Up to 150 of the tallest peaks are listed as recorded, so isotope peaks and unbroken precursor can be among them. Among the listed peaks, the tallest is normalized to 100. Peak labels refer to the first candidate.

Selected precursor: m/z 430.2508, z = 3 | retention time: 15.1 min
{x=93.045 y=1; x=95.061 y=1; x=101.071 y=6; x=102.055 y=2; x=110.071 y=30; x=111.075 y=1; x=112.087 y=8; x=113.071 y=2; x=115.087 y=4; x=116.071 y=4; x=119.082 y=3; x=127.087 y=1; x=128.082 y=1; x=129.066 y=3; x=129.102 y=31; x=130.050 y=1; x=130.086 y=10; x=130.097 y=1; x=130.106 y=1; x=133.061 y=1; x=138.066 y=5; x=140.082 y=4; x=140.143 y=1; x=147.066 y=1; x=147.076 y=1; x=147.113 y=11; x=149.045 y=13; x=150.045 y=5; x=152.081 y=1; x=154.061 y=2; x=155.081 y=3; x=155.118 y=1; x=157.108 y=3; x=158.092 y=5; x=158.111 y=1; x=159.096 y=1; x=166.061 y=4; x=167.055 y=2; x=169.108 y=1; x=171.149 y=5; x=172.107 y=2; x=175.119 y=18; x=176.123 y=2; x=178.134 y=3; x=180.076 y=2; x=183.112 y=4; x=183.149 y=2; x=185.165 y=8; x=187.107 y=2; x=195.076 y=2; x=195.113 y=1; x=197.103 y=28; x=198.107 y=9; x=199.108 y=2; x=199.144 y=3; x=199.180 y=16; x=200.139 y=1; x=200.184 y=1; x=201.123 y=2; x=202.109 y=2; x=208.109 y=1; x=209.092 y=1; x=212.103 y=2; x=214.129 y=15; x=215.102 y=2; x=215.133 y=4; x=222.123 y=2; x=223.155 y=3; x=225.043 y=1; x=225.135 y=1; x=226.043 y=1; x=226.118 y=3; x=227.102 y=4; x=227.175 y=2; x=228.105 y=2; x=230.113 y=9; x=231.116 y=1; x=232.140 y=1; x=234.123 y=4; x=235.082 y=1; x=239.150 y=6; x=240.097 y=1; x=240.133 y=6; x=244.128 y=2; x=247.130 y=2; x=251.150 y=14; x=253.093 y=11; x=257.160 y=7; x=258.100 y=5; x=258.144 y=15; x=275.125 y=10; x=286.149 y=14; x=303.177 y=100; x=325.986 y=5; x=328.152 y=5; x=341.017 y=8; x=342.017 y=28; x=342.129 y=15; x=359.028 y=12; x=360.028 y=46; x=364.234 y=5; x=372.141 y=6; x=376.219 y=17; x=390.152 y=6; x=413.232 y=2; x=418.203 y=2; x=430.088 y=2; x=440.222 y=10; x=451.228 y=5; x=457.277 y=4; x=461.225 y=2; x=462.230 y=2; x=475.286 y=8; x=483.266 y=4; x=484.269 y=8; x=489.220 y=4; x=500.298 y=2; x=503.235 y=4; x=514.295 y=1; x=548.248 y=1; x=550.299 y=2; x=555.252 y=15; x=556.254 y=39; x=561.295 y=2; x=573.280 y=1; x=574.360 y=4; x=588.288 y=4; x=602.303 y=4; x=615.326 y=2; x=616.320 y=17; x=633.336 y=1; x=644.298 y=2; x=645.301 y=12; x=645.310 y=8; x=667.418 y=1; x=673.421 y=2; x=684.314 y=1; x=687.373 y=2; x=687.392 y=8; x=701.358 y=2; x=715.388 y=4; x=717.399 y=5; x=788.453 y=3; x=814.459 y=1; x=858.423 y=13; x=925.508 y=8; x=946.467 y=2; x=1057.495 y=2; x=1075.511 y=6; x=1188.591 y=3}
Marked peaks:
147.113	y1
376.219	y3
475.286	y4
574.360	y5
673.421	y6
788.453	y7
925.508	y8
227.175	b2
364.234	b3
251.150	b4++
616.320	b5
715.388	b6
814.459	b7
129.102	y1-H2O
130.086	y1-NH3
257.160	y2-H2O
258.144	y2-NH3
457.277	y4-H2O
199.180	a2
687.392	a6
101.071	imm Q
110.071	imm H
111.075	imm H isotope
200.184	a2 isotope
Best hit: ILHHDVVVTQK (firm, 99%)
Modifications: none | Monoisotopic mass: 1287.7299 Da | Bond coverage: 8 of 10 | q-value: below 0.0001 | Protein match: Relaxasome subunit MobC (BG04_6007, A0A0B6AHI3) | Protein positions: 81-91 | Species: Priestia megaterium | Neutral mass: 1287.731 Da | Order not fixed by the main ion series: T9-Q10

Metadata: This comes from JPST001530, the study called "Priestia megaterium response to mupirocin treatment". organism=Priestia megaterium NBRC 15308 = ATCC 14581. Conditions of this sample: strain: NBRC 15308 (ATCC 14581). Digestion protease: trypsin. The experiment used Q Exactive as its mass spectrometer.